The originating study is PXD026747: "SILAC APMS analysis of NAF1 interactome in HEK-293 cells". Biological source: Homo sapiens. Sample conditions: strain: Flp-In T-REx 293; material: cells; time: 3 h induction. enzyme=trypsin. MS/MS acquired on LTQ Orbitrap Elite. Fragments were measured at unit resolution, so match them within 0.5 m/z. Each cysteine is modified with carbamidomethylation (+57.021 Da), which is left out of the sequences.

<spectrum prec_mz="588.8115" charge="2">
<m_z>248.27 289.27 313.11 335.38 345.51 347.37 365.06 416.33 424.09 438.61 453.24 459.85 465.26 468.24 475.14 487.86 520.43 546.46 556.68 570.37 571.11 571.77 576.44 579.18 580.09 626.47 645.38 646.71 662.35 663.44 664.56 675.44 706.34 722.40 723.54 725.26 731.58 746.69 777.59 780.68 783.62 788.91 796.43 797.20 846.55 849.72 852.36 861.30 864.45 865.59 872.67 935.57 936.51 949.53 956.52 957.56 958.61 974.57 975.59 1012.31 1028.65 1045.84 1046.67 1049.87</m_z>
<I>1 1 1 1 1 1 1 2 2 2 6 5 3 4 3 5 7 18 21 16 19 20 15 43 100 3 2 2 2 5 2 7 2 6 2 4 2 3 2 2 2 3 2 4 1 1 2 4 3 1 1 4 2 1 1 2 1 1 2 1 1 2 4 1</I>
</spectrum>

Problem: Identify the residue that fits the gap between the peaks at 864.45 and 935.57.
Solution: A difference of 71.12 is observed; it matches alanine (A), residue mass 71.04.

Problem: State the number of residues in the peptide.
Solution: Peptide length = 12 residues.

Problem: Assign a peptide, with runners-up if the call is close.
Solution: QIASNSPGSSPK[+4.0251] 0.99

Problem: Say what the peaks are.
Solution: 576.44 -> y6; 580.09 -> prec-H2O++; 663.44 -> y7; 664.56 -> y7 isotope; 777.59 -> y8; 864.45 -> y9; 865.59 -> y9 isotope; 935.57 -> y10; 936.51 -> y10 isotope

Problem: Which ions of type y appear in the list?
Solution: y6, y7, y8, y9 and y10.

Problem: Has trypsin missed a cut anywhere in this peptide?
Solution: Zero.